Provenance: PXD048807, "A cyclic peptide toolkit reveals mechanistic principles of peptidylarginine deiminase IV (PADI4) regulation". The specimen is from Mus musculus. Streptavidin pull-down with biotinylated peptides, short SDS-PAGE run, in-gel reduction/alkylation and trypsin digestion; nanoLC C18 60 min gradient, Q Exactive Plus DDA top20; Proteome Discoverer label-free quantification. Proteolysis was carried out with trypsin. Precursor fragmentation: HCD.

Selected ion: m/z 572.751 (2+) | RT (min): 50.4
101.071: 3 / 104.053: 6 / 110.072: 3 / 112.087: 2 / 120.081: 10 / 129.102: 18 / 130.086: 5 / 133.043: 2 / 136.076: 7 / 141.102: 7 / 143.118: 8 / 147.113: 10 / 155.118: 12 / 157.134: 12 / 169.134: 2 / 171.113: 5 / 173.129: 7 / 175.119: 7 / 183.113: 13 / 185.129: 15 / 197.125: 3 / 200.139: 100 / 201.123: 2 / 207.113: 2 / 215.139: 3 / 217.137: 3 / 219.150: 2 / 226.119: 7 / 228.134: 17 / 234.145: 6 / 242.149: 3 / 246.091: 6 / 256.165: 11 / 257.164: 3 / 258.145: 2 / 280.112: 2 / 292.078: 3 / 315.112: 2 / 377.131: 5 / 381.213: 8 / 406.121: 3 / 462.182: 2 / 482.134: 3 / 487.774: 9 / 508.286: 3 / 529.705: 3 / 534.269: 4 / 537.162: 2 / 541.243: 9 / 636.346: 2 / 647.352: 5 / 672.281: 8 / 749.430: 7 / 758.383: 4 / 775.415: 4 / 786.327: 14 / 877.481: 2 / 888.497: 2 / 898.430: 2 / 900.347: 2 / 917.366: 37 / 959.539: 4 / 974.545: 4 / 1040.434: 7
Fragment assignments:
147.113	y1 +K
234.145	y2 +S
381.213	y3 +F
541.243	y4 +C(cam)
672.281	y5 +M
786.327	y6 +N
917.366	y7 +M
228.134	b2 +NI
129.102	y1-H2O
130.086	y1-NH3
900.347	y7-NH3
200.139	a2
246.091	internal MN
292.078	internal MC(cam)
377.131	internal MNM
406.121	internal NMC(cam)
537.162	internal MNMC(cam)
104.053	imm. M
120.081	imm. F
133.043	imm. C(cam)
Putative IDs:
  NIMNMC(cam)FSK: firm
Chemical formula: C47H77N13O14S3 | Monoisotopic mass: 1143.4875 Da | Backbone bonds with an ion: 7 of 8 | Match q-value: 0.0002 | Source protein: Protein Jumonji (Jarid2, Q62315) | Location: 829-837 | Organism: Mus musculus | Measured neutral mass: 1143.487 Da
Probable second peptide in the scan: AVPQLQGYLR, charge 2, m/z 572.83; its peaks: b2 171.113, y1 175.119, y4 508.286, y5 636.346, y6 749.430, y8 974.545